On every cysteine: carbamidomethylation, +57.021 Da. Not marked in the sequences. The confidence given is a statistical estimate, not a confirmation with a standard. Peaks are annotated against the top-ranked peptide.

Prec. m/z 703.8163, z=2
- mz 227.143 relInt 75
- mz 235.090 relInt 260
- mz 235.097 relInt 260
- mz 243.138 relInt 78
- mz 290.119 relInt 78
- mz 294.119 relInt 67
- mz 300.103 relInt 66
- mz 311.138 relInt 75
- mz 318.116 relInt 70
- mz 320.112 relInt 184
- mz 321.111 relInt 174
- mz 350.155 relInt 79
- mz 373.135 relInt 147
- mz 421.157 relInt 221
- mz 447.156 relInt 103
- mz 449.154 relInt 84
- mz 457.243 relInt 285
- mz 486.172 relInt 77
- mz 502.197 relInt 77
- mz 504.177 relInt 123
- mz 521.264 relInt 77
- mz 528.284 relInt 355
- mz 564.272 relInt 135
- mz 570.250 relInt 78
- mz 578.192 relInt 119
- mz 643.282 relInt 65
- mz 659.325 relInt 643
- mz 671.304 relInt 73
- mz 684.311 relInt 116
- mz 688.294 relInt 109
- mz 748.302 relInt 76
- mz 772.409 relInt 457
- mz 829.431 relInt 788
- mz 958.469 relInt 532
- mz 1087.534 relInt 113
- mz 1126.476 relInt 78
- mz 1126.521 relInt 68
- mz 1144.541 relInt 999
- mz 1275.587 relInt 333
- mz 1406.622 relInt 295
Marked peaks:
| m/z | ion |
|---|---|
| 1144.541 | y10 |
| 829.431 | y7 |
| 659.325 | y5 |
| 958.469 | y8 |
| 772.409 | y6 |
| 528.284 | y4 |
| 1275.587 | y11 |
| 1406.622 | p |
| 457.243 | y3 |
| 235.097 | a2 |
| 421.157 | a4 |
| 320.112 | b3 |
| 373.135 | internal GEEG |
| 578.192 | b5 |
| 447.156 | internal MGEE |
| 449.154 | b4 |
| 350.155 | internal MAF |
| 748.302 | b7 |
| 311.138 | internal FY |
| 318.116 | internal MGE |
| 1126.521 | y10-18 |
| 300.103 | internal MGE-18 |
Candidate peptides: {"MMGEEGIMAFYK": 0.99}
Formula: C62H95N13O18S3
Calculated monoisotopic mass: 1405.6080 Da
Precursor mass error: +7.1 ppm
Share of listed intensity explained: 77%
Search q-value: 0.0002
Neutral mass: 1405.618 Da
Residues whose order the peaks leave open: F10-K12

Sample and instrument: Digest: trypsin. The instrument in this experiment was timsTOF Pro.